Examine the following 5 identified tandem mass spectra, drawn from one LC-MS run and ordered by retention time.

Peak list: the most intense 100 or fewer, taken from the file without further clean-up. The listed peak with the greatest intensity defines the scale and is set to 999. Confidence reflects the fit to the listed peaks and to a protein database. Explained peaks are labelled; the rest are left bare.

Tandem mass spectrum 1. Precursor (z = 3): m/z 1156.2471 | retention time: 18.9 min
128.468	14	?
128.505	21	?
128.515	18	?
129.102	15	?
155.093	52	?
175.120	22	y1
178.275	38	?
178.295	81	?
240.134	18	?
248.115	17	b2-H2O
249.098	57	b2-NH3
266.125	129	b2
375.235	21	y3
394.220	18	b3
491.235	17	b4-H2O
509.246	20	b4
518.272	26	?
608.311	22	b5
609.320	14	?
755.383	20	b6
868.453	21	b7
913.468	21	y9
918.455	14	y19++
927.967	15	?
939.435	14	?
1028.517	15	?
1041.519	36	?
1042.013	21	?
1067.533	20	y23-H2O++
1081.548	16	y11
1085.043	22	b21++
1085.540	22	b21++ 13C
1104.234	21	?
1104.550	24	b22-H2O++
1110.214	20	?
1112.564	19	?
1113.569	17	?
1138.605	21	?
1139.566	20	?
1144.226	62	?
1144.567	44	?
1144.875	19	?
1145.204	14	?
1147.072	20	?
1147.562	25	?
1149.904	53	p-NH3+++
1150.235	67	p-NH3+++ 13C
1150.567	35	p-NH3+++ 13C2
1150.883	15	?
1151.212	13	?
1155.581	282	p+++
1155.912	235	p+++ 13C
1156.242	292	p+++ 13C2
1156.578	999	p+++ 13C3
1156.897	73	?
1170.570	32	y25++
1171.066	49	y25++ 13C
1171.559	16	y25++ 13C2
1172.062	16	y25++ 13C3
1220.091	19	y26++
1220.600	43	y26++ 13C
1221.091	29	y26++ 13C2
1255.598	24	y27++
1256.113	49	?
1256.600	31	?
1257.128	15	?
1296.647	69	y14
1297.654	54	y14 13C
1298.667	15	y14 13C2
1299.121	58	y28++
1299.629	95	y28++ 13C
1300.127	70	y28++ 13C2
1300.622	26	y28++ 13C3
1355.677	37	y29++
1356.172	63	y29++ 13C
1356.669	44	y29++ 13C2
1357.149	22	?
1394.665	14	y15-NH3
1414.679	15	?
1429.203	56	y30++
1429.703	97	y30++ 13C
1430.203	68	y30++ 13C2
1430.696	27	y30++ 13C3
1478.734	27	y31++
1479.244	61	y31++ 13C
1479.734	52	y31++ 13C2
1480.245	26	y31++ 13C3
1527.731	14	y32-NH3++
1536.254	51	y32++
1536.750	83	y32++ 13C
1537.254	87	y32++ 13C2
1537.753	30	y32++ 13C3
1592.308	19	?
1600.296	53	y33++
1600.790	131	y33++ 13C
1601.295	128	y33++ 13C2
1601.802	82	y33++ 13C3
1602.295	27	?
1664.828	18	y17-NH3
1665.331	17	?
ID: HQKDVFLSAVSTAASSPGNRN(deam)GGTPAPGSPAESLR selected as M+2
Chance of being right: 0.90
Lower-ranked matches: n/a

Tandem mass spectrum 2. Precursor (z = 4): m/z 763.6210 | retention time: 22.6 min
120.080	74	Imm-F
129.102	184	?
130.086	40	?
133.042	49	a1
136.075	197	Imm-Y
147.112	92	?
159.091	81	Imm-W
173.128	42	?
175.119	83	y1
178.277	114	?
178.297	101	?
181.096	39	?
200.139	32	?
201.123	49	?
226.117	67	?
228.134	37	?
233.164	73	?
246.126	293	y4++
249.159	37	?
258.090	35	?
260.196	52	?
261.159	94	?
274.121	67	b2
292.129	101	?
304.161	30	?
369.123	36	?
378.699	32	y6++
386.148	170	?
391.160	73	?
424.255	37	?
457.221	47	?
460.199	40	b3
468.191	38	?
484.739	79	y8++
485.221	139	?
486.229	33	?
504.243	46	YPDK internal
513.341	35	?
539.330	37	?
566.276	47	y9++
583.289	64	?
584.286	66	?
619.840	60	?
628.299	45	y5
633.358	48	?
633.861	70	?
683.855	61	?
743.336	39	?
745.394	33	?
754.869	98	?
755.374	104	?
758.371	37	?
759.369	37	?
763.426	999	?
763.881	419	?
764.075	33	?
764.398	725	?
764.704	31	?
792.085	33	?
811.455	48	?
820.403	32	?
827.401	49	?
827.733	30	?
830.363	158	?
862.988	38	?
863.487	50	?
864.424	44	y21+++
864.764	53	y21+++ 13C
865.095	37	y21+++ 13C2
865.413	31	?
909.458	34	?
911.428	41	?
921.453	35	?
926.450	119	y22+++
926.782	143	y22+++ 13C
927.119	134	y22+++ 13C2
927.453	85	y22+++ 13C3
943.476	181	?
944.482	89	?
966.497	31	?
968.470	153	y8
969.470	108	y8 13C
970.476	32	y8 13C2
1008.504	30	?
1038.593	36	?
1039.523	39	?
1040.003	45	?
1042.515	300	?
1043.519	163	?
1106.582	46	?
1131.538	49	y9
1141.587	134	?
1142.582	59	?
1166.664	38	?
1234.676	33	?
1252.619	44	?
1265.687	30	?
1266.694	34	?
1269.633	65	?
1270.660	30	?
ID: C(cam)IWLNSQFREEEITLYPDKHGC(cam)VR selected as M+1
Chance of being right: 0.90
Lower-ranked matches: n/a

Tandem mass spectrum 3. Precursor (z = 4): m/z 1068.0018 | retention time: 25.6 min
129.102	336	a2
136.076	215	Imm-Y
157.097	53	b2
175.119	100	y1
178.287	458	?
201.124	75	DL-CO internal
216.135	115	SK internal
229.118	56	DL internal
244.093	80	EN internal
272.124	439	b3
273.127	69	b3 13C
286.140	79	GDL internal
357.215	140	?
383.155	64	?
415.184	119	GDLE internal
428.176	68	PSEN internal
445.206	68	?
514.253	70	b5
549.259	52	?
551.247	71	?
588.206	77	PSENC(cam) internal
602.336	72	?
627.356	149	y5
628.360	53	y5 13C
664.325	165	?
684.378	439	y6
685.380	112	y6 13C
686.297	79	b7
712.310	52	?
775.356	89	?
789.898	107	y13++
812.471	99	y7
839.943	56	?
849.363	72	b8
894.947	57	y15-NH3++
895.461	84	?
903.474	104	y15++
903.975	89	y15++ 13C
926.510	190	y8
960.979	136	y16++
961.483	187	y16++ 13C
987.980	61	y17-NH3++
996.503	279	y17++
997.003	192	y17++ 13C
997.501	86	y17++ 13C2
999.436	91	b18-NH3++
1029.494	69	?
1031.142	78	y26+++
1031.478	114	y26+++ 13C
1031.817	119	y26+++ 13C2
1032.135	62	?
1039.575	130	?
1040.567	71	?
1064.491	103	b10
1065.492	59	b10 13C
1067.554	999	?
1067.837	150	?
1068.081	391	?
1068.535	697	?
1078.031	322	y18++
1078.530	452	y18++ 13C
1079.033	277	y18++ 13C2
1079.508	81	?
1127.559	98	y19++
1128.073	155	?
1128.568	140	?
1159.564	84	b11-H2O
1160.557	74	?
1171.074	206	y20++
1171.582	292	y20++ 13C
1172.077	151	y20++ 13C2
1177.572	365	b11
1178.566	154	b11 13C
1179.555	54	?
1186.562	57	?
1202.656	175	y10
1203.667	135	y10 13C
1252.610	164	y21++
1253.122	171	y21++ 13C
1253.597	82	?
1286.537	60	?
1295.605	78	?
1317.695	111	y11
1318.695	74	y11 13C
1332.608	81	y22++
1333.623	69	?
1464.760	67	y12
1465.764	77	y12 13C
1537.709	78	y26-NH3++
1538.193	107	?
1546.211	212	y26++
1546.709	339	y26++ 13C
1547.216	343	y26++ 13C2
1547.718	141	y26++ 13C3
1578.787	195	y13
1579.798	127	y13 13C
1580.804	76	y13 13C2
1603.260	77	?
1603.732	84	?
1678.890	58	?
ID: VGDLEGDYSKIPSENC(cam)YSVYADQVNFDYLNKGPQNLR selected as M+1
Chance of being right: 0.98
Lower-ranked matches: n/a

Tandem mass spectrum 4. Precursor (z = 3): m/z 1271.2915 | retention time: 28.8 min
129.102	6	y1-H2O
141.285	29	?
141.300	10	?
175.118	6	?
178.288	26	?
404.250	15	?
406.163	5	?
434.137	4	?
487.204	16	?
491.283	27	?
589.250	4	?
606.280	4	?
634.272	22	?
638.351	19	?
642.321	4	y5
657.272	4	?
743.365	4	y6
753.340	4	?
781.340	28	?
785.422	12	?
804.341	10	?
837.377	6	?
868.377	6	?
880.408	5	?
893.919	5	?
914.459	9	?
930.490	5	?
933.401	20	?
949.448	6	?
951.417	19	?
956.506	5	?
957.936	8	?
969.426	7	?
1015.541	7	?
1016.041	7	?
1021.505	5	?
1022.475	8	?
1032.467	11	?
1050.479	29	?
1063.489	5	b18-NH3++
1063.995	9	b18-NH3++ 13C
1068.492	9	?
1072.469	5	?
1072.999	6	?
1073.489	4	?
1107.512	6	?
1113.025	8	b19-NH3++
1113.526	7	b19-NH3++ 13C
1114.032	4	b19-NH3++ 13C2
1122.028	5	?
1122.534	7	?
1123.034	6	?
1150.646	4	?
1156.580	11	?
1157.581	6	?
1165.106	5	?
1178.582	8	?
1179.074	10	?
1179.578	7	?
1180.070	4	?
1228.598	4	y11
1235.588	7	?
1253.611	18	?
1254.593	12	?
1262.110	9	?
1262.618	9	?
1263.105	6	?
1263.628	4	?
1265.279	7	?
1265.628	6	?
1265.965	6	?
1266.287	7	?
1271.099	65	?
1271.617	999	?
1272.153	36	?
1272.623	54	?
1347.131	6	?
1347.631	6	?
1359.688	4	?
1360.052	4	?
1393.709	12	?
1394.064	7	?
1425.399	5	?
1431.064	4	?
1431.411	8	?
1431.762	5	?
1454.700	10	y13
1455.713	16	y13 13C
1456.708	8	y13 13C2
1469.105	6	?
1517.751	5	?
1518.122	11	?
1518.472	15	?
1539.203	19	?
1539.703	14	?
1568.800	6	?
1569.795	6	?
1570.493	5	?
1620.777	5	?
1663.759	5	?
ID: IVC(cam)LGEDDQDRFSHLQQTVLPEGLDSITFYNAK selected as M+3
Chance of being right: 0.90
Lower-ranked matches: n/a

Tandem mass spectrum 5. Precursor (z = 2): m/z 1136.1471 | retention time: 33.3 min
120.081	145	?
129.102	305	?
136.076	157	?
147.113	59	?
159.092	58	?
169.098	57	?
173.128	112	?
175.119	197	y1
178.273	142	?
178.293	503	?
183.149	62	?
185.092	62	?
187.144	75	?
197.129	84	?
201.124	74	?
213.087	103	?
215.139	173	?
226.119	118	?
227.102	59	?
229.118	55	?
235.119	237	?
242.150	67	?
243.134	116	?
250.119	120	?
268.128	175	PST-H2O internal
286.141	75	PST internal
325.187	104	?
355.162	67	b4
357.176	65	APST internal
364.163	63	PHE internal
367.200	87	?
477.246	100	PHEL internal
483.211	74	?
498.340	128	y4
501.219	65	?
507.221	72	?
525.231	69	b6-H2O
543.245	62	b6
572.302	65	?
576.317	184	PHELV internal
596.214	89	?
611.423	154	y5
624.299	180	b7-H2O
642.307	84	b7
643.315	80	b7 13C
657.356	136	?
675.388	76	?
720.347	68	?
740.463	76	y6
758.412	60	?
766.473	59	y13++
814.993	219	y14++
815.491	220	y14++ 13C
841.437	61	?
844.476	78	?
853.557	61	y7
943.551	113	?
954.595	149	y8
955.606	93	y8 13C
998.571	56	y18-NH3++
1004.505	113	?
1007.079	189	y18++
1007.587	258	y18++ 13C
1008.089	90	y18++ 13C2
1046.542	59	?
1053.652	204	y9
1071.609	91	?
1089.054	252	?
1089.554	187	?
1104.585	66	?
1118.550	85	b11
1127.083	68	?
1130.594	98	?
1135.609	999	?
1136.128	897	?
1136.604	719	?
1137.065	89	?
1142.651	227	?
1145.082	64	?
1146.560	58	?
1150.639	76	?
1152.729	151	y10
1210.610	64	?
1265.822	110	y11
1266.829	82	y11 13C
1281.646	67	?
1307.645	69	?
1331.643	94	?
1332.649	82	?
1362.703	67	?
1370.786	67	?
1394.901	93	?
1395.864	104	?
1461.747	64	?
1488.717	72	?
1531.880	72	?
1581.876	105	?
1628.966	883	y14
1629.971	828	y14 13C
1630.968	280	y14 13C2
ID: DAAPSTVPHELVVTIELPLLR selected as M+1
Chance of being right: 0.99
Lower-ranked matches: n/a

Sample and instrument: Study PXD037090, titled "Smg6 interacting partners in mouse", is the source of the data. Organism: Mus musculus. Recorded for this sample: material: chromatoid body from testis; genotype: control (Smg6 floxed, Ngn3-Cre negative); extract: DDX4 immunoprecipitation (chromatoid body isolation). Digested with trypsin. The mass spectrometer used was LTQ Orbitrap Elite, with HCD as the fragmentation method.